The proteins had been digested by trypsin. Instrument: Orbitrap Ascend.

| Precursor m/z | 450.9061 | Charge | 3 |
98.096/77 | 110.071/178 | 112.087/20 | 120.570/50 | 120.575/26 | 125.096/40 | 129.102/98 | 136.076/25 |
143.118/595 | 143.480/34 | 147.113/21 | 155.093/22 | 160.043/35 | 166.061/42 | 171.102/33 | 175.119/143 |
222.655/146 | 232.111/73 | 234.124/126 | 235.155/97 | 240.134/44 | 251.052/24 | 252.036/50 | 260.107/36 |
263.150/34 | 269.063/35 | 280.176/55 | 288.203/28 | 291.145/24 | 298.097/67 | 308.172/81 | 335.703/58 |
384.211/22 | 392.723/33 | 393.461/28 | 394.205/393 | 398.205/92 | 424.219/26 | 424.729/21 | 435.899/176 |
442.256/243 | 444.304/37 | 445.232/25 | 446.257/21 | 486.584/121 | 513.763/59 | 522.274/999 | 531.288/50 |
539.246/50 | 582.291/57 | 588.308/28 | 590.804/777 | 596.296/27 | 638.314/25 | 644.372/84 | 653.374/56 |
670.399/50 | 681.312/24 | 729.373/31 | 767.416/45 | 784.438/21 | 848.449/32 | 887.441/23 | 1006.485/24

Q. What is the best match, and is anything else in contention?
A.
- (+57.02)-IHC(+57.02)VNPEIRR: highly likely, 85%

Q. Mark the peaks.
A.
- 110.071: immonium H
- 112.087: immonium R-NH3
- 143.118: a1
- 175.119: y1
- 222.655: y3²⁺
- 232.111: int(C(+57.02)V-CO)
- 260.107: int(C(+57.02)V)
- 280.176: a2
- 298.097: int(HC(+57.02))
- 308.172: b2
- 335.703: y5²⁺
- 384.211: y6-NH3²⁺
- 392.723: y6²⁺
- 394.205: y9³⁺
- 442.256: y7²⁺
- 444.304: y3
- 445.232: prec-NH3³⁺
- 513.763: y8-NH3²⁺
- 522.274: y8²⁺
- 582.291: y9-NH3²⁺
- 590.804: y9²⁺
- 653.374: y5-NH3
- 670.399: y5
- 681.312: b5
- 767.416: y6-NH3
- 784.438: y6